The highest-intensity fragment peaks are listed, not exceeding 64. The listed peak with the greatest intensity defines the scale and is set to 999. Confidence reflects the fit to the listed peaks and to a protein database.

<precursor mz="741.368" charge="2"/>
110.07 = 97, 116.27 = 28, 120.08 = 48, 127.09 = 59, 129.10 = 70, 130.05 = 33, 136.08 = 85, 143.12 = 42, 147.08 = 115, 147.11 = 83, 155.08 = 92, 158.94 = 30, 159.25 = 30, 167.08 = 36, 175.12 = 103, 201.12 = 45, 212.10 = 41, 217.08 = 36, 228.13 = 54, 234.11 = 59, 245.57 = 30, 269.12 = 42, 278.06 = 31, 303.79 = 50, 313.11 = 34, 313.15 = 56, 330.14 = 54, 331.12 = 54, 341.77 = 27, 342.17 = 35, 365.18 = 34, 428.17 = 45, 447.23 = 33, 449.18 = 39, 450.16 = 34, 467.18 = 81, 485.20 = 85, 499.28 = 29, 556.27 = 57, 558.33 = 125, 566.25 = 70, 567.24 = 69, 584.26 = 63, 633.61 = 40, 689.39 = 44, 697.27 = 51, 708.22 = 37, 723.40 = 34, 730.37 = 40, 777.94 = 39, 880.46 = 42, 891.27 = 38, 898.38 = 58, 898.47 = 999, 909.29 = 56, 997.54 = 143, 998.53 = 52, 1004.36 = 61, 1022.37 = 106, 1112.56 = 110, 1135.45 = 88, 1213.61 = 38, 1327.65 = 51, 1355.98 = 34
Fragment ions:
y1: 175.12
y6: 558.33
y8: 730.37
y10: 898.47
y11: 997.54
y12: 1112.56
y13: 1213.61
y14: 1327.65
b2: 155.08
b3: 269.12
b5: 485.20
b6: 584.26
y10-18: 880.46
b5-18: 467.18
b6-18: 566.25
b6-17: 567.24
a2: 127.09
a6: 556.27
int PN: 212.10
int TD: 217.08
int NTD-18: 313.11
int PNT: 313.15
int NTD: 331.12
int PNTD: 428.17
Likeliest peptide: GPNTDVPAGDIGVGGR
Certainty: 99%
Molecular formula: C61H100N20O23 | Cleavages seen: 8 of 15 | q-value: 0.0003 | Observed mass: 1480.721 Da | Specificity: one end was not made by the enzyme | Order not shown by the fragments: G1-P2, P7-A8, G9-D10, I11-G15

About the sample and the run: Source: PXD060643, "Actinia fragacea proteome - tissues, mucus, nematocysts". Organism(s): Actinia fragacea. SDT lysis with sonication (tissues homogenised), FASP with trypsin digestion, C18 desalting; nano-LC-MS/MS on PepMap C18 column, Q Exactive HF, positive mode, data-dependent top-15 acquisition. Sample conditions: extract: SDT buffer protein extract, trypsin digest. The peptides result from digestion with trypsin. Instrument: Q Exactive HF; fragmentation: HCD.